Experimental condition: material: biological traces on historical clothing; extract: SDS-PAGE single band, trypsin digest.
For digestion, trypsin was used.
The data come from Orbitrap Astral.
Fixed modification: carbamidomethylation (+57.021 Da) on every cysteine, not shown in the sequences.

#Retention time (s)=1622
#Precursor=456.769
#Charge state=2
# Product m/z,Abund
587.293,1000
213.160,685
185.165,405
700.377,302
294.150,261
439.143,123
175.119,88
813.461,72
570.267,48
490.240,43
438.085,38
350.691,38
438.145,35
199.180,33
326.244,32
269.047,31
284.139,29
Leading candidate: VLIPWER
Estimated probability: 0.99
Modified residues: none; Elemental formula: C44H69N11O10; Theoretical neutral mass: 911.5229 Da; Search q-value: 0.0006; Precursor neutral mass: 911.523 Da
Fragment annotation: y1+ = 175.119; y3+ = 490.240; y4+ = 587.293; y4++ = 294.150; y5+ = 700.377; y5++ = 350.691; y6+ = 813.461; b2+ = 213.160; b3+ = 326.244; y4-NH3+ = 570.267; a2+ = 185.165; PW internal = 284.139